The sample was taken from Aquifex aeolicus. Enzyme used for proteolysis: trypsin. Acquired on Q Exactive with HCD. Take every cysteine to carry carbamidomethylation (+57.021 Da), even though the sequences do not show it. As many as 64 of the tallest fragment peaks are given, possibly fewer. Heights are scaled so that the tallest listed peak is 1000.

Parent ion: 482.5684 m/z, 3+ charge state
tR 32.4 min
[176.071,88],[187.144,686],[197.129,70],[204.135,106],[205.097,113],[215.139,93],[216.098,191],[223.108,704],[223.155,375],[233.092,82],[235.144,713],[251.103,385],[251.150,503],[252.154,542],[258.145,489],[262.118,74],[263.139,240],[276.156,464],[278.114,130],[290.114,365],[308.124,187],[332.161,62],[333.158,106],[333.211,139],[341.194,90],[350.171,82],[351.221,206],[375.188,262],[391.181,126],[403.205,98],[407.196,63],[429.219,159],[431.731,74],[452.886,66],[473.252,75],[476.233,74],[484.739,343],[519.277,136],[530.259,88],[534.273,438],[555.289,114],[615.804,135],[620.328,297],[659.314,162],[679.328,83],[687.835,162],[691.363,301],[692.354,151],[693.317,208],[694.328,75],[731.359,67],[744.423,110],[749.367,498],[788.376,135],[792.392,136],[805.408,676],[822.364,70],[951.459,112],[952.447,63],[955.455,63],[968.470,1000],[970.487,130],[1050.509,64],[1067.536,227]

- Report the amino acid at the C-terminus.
  Lysine, i.e. K.

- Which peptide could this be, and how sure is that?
  AGSYVYNATKDEK (0.99)

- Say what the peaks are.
  216.098 b3
258.145 y2-18
276.156 y2
290.114 internal GSY-18
308.124 internal GSY
332.161 internal SYV-18
350.171 internal SYV
391.181 y3
403.205 y7^2+
407.196 internal GSYV
484.739 y8^2+
519.277 y4
534.273 y9^2+
615.804 y10^2+
620.328 y5
659.314 y11^2+
687.835 y12^2+
691.363 y6
788.376 y7-17
805.408 y7
968.470 y8
1050.509 y9-17
1067.536 y9

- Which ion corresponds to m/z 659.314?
  mz=659.314; ion=y11^2+; description=the last 11 residues (SYVYNATKDEK), charge 2+

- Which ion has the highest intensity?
  m/z 968.470 represents y8, namely the last 8 residues (YNATKDEK), charge 1+.

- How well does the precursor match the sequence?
  Error 0.0 ppm vs. calculated m/z 482.5684.